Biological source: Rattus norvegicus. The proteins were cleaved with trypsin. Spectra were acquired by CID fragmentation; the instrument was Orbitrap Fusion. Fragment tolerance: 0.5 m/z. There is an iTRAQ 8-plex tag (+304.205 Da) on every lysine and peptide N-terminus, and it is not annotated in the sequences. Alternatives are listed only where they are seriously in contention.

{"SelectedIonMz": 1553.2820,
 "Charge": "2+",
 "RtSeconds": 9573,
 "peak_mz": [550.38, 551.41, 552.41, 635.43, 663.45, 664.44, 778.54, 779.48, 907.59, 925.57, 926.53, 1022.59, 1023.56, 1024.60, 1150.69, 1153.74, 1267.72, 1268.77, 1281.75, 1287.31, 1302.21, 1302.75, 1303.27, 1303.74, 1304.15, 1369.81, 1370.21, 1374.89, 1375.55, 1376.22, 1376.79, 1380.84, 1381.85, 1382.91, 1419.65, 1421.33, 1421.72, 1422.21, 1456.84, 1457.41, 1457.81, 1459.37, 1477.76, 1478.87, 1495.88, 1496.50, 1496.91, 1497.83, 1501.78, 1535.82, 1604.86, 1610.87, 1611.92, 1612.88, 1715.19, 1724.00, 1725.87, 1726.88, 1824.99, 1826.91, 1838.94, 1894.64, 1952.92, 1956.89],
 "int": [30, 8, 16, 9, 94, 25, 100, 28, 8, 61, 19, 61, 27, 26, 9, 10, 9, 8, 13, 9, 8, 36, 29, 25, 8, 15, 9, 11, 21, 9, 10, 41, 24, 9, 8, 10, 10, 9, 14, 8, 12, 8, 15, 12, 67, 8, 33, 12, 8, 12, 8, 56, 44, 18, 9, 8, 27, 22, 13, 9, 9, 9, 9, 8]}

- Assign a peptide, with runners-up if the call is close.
  NMIPFDQMTIDDLNEVFPETK
Certainty: 99%

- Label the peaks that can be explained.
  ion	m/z
y2	552.41
y4	778.54
y5	925.57
y7	1153.74
y8	1267.72
y9	1380.84
y10	1495.88
y11	1610.87
y12	1724.00
y13	1824.99
b2	550.38
b3	663.45
b5	907.59
b6	1022.59
b7	1150.69
b8	1281.75
b12	1725.87
b13	1838.94
b14	1952.92
a3	635.43
b10-18 or y10-18	1477.76
b2 M+1	551.41
y4 M+1	779.48
y5 M+1	926.53
b6 M+1	1023.56
y8 M+1	1268.77
y9 M+1	1381.85
y11 M+1	1611.92
b12 M+1	1726.88

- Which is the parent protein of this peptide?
  ATP synthase peripheral stalk subunit d, mitochondrial (Atp5pd, P31399), residues 124 to 144.

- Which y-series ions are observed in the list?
  y2, y4, y5, y7, y8, y9, y10, y11, y12 and y13.

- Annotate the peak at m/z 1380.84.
  You are looking at y9 at m/z 1380.84, which corresponds to the last 9 residues (LNEVFPETK), charge 1+.

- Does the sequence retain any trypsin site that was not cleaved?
  Missed cleavages: none.